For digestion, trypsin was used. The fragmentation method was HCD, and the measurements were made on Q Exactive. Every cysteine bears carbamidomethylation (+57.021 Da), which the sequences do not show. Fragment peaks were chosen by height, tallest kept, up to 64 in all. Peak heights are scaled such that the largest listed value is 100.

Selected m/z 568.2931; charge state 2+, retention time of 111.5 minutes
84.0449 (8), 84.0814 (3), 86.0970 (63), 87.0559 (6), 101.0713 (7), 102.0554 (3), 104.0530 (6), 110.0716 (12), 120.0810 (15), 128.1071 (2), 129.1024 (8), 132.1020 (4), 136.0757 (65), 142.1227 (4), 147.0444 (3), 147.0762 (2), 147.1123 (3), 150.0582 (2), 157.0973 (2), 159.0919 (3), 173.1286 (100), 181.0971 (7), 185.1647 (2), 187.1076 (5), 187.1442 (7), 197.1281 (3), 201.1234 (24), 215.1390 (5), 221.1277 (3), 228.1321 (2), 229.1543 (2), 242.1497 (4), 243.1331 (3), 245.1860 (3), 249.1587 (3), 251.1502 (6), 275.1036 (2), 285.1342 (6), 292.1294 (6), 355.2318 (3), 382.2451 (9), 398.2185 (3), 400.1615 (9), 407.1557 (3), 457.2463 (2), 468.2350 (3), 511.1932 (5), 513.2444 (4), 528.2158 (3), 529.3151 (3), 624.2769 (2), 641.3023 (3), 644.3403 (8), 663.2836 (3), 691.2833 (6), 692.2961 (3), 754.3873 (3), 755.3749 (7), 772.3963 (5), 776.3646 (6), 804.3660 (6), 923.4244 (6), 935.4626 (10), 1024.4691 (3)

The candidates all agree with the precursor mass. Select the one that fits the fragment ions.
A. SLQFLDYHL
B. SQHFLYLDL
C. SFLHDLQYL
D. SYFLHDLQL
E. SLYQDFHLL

Pick E, SLYQDFHLL. Compare the matched b and y ions: 4 for A, 2 for B, 2 for C, 1 for D and 9 for E.

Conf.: firm, 99%
What each peak is: 84.0449 [imm Q-NH3], 86.0970 [imm L/I], 101.0713 [imm Q], 110.0716 [imm H], 120.0810 [imm F], 132.1020 [y1], 136.0757 [imm Y], 173.1286 [a2], 201.1234 [b2], 245.1860 [y2], 251.1502 [int HL], 285.1342 [int FH], 292.1294 [int YQ], 382.2451 [y3], 398.2185 [int FHL], 400.1615 [int DFH], 407.1557 [int YQD], 468.2350 [y7²⁺], 513.2444 [int DFHL], 529.3151 [y4], 644.3403 [y5], 754.3873 [y6-H2O], 755.3749 [y6-NH3], 772.3963 [y6], 935.4626 [y7]